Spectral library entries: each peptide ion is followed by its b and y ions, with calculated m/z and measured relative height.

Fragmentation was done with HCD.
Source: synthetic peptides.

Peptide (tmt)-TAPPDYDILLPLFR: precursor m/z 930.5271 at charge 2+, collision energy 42
331.218 | 100 = b1
402.255 | 68 = b2
871.576 | 52 = y7
532.324 | 40 = y4
175.119 | 34 = y1
989.478 | 26 = b7
1149.667 | 24 = y9
711.387 | 18 = b5
758.492 | 12 = y6
1458.799 | 12 = y12
645.408 | 11 = y5
1361.746 | 10 = y11
322.187 | 7 = y2
986.603 | 6 = y8
1264.694 | 6 = y10
1102.562 | 5 = b8
499.308 | 4 = b3
729.903 | 4 = y12++
1215.646 | 3 = b9
1529.836 | 3 = y13
435.271 | 2 = y3
874.451 | 1 = b6

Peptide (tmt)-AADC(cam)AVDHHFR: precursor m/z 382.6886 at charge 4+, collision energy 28
487.271 | 100 = b3
372.244 | 84 = b2
298.656 | 75 = y4++
459.246 | 67 = y3
356.170 | 60 = y5++
405.704 | 57 = y6++
711.332 | 39 = y5
441.222 | 35 = y7++
301.207 | 32 = b1
322.187 | 30 = y2
596.305 | 27 = y4
647.302 | 26 = b4
175.119 | 19 = y1
230.127 | 10 = y3++
521.238 | 7 = y8++
718.339 | 5 = b5
810.401 | 5 = y6
347.828 | 3 = y8+++

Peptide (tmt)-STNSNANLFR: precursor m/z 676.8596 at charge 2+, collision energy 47
175.119 | 100 = y1
532.293 | 34 = b3
733.368 | 28 = b5
317.202 | 25 = b1
418.250 | 23 = b2
619.325 | 20 = b4
322.187 | 14 = y2
918.448 | 14 = b7
435.271 | 13 = y3
804.405 | 13 = b6
620.352 | 7 = y5
821.426 | 5 = y7
549.314 | 4 = y4
1178.600 | 3 = b9
935.469 | 2 = y8
1036.517 | 2 = y9

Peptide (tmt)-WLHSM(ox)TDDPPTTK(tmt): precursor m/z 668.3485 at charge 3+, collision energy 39
675.424 | 100 = y4
529.334 | 90 = b2
386.742 | 84 = y5++
333.700 | 73 = b3++
377.216 | 72 = b4++
416.250 | 72 = b1
772.477 | 64 = y5
376.276 | 61 = y1
477.323 | 60 = y2
578.371 | 51 = y3
338.216 | 50 = y4++
666.393 | 37 = b3
450.734 | 16 = b5++
616.284 | 15 = b8++
753.424 | 11 = b4
558.771 | 9 = b7++
501.257 | 3 = b6++
887.504 | 3 = y6
1231.562 | 2 = b8
289.689 | 1 = y3++
501.769 | 1 = y7++

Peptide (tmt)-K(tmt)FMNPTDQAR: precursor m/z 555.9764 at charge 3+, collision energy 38
374.215 | 100 = y3
490.294 | 86 = b4++
646.857 | 83 = b7++
175.119 | 69 = y1
687.342 | 54 = y6
433.272 | 47 = b3++
367.752 | 41 = b2++
294.218 | 32 = b1++
801.385 | 21 = y7
589.344 | 17 = b6++
710.887 | 16 = b8++
1079.494 | 14 = y9
590.289 | 13 = y5
587.428 | 11 = b1
489.242 | 10 = y4
979.580 | 10 = b4
344.175 | 8 = y6++
932.425 | 8 = y8
246.156 | 7 = y2
538.820 | 6 = b5++
734.497 | 4 = b2
865.537 | 4 = b3

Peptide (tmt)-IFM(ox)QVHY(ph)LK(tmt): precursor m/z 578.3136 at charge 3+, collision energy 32
435.228 | 100 = y4++
489.360 | 53 = y2
732.389 | 53 = y3
376.276 | 30 = y1
501.276 | 28 = b6++
869.448 | 25 = y4
622.790 | 22 = b7++
765.417 | 20 = b4
864.485 | 20 = b5
484.762 | 16 = y5++
637.358 | 12 = b3
343.254 | 8 = b1
490.323 | 7 = b2
679.333 | 3 = b8++
695.843 | 3 = y8++
548.791 | 2 = y6++
622.309 | 2 = y7++
968.517 | 2 = y5

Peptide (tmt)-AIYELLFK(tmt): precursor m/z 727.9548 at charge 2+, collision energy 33
301.207 | 100 = b1
414.291 | 90 = b2
376.276 | 75 = y1
523.344 | 75 = y2
706.397 | 74 = b4
819.481 | 57 = b5
636.428 | 53 = y3
749.512 | 50 = y4
1041.618 | 48 = y6
932.565 | 44 = b6
577.355 | 36 = b3
878.555 | 25 = y5
1154.702 | 24 = y7
1079.634 | 13 = b7

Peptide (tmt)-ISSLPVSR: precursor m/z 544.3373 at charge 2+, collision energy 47
517.318 | 100 = b3
175.119 | 75 = y1
630.402 | 73 = b4
458.272 | 33 = y4
430.286 | 29 = b2
343.254 | 26 = b1
745.420 | 20 = y7
262.151 | 13 = y2
571.356 | 6 = y5
658.388 | 6 = y6
826.524 | 2 = b6
361.219 | 1 = y3